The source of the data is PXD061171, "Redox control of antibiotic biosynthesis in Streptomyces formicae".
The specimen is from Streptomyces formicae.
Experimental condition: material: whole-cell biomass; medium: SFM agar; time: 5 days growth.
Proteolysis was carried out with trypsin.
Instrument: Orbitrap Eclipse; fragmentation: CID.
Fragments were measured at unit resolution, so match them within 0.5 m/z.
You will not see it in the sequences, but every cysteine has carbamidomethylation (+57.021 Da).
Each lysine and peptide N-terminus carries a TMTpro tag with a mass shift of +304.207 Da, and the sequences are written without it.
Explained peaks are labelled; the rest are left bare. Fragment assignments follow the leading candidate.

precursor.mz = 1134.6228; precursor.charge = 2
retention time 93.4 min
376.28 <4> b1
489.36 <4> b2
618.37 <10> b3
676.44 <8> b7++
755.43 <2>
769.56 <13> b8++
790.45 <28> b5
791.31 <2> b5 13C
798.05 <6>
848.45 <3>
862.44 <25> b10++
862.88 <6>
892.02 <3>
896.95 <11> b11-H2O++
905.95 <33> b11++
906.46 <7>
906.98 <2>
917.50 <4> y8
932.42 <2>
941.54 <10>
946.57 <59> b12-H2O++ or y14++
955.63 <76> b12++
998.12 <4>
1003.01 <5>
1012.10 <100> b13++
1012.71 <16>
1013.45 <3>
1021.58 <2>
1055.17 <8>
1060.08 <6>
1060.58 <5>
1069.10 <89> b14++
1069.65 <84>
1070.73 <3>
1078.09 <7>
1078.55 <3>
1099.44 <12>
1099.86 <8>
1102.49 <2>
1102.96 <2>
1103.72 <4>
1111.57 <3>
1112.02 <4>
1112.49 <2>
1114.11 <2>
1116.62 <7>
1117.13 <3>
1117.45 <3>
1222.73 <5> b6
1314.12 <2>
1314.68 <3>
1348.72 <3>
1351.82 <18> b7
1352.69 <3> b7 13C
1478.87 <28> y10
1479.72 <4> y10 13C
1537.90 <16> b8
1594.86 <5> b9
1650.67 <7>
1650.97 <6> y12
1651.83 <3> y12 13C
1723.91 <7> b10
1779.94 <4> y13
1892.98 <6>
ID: ALEGDKEWGESVLNL (0.99)
Modified residues: only the fixed ones
Chemical formula: C89[13C]14H164N20[15N]4O32
Cleavages seen: 13 of 14
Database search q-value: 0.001
Observed mass: 2267.231 Da